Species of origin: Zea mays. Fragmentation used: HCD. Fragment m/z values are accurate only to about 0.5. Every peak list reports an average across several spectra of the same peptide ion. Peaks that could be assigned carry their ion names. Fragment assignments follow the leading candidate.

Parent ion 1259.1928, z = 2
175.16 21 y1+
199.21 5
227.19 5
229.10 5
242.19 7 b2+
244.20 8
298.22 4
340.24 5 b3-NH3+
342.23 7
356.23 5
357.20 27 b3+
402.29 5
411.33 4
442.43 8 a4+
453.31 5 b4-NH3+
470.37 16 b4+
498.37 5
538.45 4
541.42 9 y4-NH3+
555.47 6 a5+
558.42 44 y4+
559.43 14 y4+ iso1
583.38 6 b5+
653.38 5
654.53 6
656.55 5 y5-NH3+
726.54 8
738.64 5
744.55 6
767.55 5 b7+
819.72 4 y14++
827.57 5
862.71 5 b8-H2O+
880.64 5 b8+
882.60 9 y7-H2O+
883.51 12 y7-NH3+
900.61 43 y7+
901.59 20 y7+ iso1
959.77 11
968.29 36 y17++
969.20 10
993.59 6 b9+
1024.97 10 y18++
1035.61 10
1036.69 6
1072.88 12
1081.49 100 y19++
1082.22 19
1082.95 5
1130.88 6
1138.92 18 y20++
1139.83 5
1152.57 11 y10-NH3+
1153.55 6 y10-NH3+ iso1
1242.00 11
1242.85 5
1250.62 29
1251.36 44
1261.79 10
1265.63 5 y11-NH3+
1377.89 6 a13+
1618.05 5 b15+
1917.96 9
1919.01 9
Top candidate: LQDLLPSIINQLGPDNLDNLRR, probability 0.90
PTMs: none
Chemical formula: C109H185N33O35
Intensity explained: 62%
Order taken from the database: L1-Q2, P6-S7, N10-D15, N16-D18, N19-R21